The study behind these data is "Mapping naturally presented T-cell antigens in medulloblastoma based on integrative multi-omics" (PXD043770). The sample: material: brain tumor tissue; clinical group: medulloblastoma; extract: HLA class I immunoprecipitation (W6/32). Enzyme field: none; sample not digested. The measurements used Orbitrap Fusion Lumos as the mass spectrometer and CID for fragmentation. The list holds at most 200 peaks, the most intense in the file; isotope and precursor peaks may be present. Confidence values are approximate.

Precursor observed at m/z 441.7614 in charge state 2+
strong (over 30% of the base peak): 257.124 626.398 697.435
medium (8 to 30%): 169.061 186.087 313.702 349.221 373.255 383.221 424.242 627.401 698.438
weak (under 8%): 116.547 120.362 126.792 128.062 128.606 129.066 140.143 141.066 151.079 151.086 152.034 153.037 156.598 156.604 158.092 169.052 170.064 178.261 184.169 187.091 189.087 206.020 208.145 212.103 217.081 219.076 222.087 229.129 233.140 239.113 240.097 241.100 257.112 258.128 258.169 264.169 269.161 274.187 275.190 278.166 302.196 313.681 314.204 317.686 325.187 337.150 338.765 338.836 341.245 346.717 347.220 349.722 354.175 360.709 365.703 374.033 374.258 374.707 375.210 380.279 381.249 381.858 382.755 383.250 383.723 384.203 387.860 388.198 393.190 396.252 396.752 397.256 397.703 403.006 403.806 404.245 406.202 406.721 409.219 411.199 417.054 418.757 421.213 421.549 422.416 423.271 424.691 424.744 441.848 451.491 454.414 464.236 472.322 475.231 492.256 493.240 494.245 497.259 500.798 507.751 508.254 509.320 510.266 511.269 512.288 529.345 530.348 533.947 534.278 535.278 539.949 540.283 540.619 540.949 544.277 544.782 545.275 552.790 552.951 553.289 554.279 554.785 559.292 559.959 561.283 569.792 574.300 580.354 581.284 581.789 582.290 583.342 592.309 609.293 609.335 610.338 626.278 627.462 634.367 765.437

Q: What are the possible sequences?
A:
  GQAPGVVRV [99%]

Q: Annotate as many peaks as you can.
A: 274.187 [y2+] | 373.255 [y3+] | 472.322 [y4+] | 529.345 [y5+] | 626.398 [y6+] | 313.702 [y6++] | 697.435 [y7+] | 349.221 [y7++] | 186.087 [b2+] | 257.124 [b3+] | 354.175 [b4+] | 411.199 [b5+] | 510.266 [b6+] | 609.335 [b7+] | 765.437 [b8+] | 383.221 [b8++] | 169.061 [b2-NH3+] | 239.113 [b3-H2O+] | 240.097 [b3-NH3+] | 337.150 [b4-NH3+] | 393.190 [b5-H2O+] | 492.256 [b6-H2O+] | 493.240 [b6-NH3+] | 592.309 [b7-NH3+] | 374.707 [b8-NH3++] | 158.092 [a2+] | 229.129 [a3+] | 325.187 [APGV internal] | 509.320 [PGVVR internal] | 170.064 [b2-NH3+ M+1] | 187.091 [b2+ M+1] | 241.100 [b3-NH3+ M+1] | 258.128 [b3+ M+1] | 275.190 [y2+ M+1] | 314.204 [y6++ M+1] | 349.722 [y7++ M+1] | 374.258 [y3+ M+1] | 375.210 [b8-NH3++ M+1] | 383.723 [b8++ M+1] | 494.245 [b6-NH3+ M+1] | 511.269 [b6+ M+1] | 530.348 [y5+ M+1] | 610.338 [b7+ M+1] | 627.401 [y6+ M+1] | 698.438 [y7+ M+1]

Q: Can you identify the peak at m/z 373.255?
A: Identity of m/z 373.255: y3+ - the last 3 residues (VRV), charge 1+.

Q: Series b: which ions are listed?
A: b2, b3, b4, b5, b6, b7 and b8.

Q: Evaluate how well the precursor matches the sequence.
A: Calculated m/z: 441.7614; error: -0.1 ppm.